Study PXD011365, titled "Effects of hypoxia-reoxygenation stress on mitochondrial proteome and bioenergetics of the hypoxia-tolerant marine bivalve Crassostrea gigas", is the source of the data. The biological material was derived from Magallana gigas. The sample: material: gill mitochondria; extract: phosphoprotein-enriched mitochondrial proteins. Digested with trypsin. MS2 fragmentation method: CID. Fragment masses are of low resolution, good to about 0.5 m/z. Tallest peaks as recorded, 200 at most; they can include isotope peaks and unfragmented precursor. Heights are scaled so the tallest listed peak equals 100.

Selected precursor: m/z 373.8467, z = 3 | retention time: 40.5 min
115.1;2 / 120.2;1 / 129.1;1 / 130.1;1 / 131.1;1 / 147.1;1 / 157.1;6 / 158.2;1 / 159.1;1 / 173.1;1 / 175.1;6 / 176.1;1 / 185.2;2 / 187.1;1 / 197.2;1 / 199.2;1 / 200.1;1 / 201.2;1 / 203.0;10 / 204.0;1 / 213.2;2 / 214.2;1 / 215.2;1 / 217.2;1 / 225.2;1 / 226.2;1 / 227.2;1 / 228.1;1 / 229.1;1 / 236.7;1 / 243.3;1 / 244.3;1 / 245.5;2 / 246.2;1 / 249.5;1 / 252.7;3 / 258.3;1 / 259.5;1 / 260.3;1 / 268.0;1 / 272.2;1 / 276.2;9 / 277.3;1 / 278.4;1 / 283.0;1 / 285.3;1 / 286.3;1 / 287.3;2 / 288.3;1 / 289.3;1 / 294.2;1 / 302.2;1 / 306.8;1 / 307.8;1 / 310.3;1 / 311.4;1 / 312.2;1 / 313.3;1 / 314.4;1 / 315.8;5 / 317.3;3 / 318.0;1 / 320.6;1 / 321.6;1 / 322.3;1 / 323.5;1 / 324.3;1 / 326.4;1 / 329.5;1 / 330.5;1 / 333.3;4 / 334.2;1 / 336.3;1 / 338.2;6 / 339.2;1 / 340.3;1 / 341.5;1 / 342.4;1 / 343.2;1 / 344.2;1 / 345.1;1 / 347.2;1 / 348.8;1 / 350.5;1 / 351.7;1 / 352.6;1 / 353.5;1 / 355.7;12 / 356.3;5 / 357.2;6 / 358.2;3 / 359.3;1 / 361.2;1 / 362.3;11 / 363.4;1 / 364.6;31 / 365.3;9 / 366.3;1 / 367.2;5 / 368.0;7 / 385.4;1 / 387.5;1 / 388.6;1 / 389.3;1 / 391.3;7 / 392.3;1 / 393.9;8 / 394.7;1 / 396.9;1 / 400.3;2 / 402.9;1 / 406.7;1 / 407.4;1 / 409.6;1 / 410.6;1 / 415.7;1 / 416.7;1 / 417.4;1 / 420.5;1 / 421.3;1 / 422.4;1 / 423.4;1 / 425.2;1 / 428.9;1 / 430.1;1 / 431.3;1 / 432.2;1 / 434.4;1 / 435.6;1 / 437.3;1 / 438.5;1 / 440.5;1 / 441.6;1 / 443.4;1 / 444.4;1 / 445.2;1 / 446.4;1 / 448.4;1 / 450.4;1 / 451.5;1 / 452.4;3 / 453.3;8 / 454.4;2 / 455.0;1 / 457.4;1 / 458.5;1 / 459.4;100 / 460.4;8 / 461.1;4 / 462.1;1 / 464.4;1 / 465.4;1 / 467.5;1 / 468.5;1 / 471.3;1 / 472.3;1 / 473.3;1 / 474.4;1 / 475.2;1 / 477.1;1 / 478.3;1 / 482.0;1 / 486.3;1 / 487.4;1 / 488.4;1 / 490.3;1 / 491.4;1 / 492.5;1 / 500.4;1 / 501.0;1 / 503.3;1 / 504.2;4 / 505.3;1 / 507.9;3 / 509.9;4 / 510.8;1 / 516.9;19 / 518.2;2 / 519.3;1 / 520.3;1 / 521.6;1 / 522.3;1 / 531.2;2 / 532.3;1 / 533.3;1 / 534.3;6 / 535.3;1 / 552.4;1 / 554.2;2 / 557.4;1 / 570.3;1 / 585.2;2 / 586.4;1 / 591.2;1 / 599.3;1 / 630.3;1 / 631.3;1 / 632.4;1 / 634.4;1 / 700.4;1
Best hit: SDMRPAEWK
Match probability: 0.99
Alternatives: none close
PTMs: none
Elemental formula: C48H74N14O15S
Calculated monoisotopic mass: 1118.5179 Da
Error: +0.3 ppm
Share of listed intensity explained: 35%
Bonds covered: 4 of 8
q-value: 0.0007
Precursor neutral mass: 1118.518 Da
Residues the ladder does not order: M3-R4, P5-E7, W8-K9
Explained peaks:
a2 175.1
b2 203.0
y5^2 315.8
y2 333.3
parent-H2O^3 368.0
y7^2 459.4
y8^2 516.9